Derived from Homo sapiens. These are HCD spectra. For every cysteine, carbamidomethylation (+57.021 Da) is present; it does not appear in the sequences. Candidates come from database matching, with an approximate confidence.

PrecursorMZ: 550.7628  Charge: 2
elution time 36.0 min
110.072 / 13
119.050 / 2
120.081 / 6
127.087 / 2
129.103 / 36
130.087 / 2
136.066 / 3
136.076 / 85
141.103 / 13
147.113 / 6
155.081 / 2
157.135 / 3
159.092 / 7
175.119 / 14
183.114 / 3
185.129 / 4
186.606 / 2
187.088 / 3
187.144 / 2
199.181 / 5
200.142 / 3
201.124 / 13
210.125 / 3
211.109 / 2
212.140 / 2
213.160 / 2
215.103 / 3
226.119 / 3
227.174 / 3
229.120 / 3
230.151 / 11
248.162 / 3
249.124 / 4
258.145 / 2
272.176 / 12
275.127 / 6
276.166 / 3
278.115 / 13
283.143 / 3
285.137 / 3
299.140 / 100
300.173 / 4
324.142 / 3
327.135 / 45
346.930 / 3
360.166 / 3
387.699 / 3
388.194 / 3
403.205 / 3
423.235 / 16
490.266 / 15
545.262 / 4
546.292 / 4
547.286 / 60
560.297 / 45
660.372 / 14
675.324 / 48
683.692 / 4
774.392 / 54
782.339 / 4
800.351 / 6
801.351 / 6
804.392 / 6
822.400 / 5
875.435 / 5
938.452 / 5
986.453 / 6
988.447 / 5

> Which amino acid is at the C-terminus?
Arginine (R)

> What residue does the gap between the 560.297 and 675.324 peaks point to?
Gap: 115.027 | Match: aspartate (D) | Residue mass: 115.027

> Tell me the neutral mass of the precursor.
Result 1099.511 Da; calc: (m/z − 1.00728) × 2.

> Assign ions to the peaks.
y1 (175.119) | y2 (276.166) | y3 (423.235) | y4 (560.297) | y5 (675.324) | y6 (774.392) | y6^2 (387.699) | b2 (327.135) | a2 (299.140) | internal VD (215.103) | internal FT (249.124) | internal HF (285.137) | Imm-H (110.072) | Imm-F (120.081) | Imm-Y (136.076)

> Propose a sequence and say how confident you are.
YYVDHFTR 99%

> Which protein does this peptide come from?
E3 ubiquitin-protein ligase Itchy homolog (ITCH, Q96J02), residues 375 to 382.

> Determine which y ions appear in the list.
y1, y2, y3, y4, y5 and y6.

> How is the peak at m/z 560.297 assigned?
The signal at m/z 560.297 is annotated y4: the last 4 residues (HFTR), charge 1+.

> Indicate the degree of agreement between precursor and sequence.
m/z calculated: 550.7616. Resulting error: +2.1 ppm.